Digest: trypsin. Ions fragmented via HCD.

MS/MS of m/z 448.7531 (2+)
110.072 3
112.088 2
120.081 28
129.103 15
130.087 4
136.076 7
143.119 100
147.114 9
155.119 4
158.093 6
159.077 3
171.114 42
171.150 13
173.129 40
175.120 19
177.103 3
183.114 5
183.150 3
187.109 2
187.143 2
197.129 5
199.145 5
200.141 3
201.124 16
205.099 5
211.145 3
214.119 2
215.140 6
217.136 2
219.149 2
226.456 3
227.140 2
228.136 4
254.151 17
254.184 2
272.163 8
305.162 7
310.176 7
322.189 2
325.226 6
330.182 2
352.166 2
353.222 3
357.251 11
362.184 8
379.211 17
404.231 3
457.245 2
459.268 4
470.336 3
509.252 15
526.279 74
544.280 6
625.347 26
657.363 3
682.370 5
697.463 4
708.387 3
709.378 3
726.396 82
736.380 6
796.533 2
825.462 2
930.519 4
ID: AVTVFGFR - 99%
Bonds covered: 7 of 7 | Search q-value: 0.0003
Ions assigned: 175.120 -> y1, 322.189 -> y2, 379.211 -> y3, 526.279 -> y4, 625.347 -> y5, 726.396 -> y6, 825.462 -> y7, 171.114 -> b2, 272.163 -> b3, 158.093 -> y1-NH3, 305.162 -> y2-NH3, 362.184 -> y3-NH3, 509.252 -> y4-NH3, 708.387 -> y6-H2O, 404.231 -> y7-H2O²⁺, 254.151 -> b3-H2O, 353.222 -> b4-H2O, 143.119 -> a2, 173.129 -> VT-CO internal, 177.103 -> FG-CO internal, 183.114 -> VT-H2O internal, 201.124 -> VT internal, 205.099 -> FG internal, 352.166 -> FGF internal, 112.088 -> imm. R-NH3, 120.081 -> imm. F